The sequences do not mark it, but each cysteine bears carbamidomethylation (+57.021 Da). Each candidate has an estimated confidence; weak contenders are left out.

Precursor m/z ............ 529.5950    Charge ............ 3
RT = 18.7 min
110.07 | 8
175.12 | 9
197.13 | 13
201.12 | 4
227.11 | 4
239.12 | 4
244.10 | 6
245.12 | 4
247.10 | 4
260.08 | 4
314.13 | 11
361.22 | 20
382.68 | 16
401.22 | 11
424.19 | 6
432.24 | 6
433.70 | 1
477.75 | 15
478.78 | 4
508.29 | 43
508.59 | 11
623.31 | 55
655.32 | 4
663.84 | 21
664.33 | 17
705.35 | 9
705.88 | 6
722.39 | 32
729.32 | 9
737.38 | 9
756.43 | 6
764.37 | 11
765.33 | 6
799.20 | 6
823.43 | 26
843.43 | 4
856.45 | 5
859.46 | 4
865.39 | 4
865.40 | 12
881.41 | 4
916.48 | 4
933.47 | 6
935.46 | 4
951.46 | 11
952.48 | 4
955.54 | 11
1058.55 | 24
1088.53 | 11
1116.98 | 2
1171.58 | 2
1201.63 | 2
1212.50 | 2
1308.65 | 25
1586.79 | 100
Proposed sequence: LM(ox)HTHQTVDFVSR - 0.99
Molecular formula: C68H107N21O21S
Calculated monoisotopic mass: 1585.7671 Da
Matched intensity: 66%
Cleavages seen: 9 of 12
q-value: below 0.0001
Neutral mass: 1585.763 Da
Fragment matches: [(110.07, "imm H"), (175.12, "y1"), (197.13, "b2-CH4SO"), (245.12, "y2-NH3"), (361.22, "y3"), (382.68, "b6(2+)"), (424.19, "b7-H2O(2+)"), (508.29, "y4"), (623.31, "y5"), (655.32, "y11-NH3(2+)"), (663.84, "y11(2+)"), (705.35, "y6-NH3"), (722.39, "y6"), (764.37, "b6"), (823.43, "y7"), (865.40, "b7"), (933.47, "y8-H2O"), (951.46, "y8"), (1088.53, "y9"), (1171.58, "y10-H2O"), (1308.65, "b11-NH3"), (1586.79, "precursor")]

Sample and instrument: The digestion used trypsin.